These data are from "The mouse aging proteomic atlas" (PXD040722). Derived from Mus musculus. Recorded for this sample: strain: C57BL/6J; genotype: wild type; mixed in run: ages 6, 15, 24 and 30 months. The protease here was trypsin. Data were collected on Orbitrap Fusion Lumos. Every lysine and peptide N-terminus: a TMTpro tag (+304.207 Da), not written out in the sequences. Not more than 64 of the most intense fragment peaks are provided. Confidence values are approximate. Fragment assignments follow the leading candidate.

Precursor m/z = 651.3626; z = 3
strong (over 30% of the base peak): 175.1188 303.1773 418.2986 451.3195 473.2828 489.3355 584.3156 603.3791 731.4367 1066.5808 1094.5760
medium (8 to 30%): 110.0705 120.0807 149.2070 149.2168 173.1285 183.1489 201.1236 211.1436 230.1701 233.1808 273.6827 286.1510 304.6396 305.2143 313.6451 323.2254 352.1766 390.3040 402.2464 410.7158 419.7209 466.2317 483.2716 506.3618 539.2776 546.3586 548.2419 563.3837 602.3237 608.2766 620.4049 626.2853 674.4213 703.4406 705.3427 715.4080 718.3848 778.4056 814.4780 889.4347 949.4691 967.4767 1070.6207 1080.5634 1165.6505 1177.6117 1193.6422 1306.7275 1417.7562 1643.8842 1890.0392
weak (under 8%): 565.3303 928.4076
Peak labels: 175.1188: y1, 286.1510: y2-NH3, 303.1773: y2, 304.6396: y5-H2O^2, 305.2143: intact tag, 313.6451: y5^2, 390.3040: a1, 402.2464: y3, 410.7158: y7-H2O^2, 418.2986: b1, 419.7209: y7^2, 473.2828: y4, 489.3355: b2, 546.3586: b3, 608.2766: y5-H2O, 626.2853: y5, 705.3427: internal-PLEVLE(+23.96), 949.4691: y8-H2O, 967.4767: y8, 1080.5634: y9, 1177.6117: y10
Candidates, best first:
* LAGTQPLEVLEAVQR, carrying an aluminium ion in place of three protons (+23.958 Da) at an undetermined site: 90%
Observed mass: 1951.066 Da